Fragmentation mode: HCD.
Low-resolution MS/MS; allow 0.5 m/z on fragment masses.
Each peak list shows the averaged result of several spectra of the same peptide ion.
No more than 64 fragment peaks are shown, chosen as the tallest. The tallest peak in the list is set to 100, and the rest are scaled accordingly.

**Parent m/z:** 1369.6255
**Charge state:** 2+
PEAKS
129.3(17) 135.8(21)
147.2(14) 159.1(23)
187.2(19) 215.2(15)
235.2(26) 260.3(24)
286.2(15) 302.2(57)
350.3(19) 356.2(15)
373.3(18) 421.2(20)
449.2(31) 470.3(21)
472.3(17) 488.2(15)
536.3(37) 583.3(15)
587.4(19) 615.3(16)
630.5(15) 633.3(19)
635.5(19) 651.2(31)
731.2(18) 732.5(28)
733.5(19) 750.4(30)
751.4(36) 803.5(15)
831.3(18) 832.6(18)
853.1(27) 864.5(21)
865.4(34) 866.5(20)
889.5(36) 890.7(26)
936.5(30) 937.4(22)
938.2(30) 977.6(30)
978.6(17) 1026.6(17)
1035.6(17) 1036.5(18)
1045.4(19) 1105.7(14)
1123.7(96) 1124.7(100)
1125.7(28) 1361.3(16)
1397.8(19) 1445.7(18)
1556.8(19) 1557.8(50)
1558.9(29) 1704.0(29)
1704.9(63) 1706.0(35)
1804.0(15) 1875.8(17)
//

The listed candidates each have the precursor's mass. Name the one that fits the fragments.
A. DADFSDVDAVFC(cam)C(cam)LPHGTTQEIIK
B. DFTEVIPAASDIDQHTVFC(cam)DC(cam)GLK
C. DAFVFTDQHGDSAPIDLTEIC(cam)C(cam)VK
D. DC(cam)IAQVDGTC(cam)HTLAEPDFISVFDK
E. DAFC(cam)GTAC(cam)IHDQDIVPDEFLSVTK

A = DADFSDVDAVFC(cam)C(cam)LPHGTTQEIIK.

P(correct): 99%
Ions assigned: 147.2: y1; 159.1: a2; 187.2: b2; 260.3: y2; 302.2: b3; 373.3: y3; 421.2: a4; 449.2: b4; 536.3: b5; 630.5: y5; 633.3: b6-H2O; 651.2: b6; 732.5: b7-H2O; 750.4: b7; 832.6: y7; 865.4: b8; 866.5: b8 M+1; 889.5: y8; 890.7: y8 M+1; 936.5: b9; 937.4: b9 M+1; 1026.6: y9; 1035.6: b10; 1105.7: y10-H2O; 1123.7: y10; 1556.8: y13; 1704.0: y14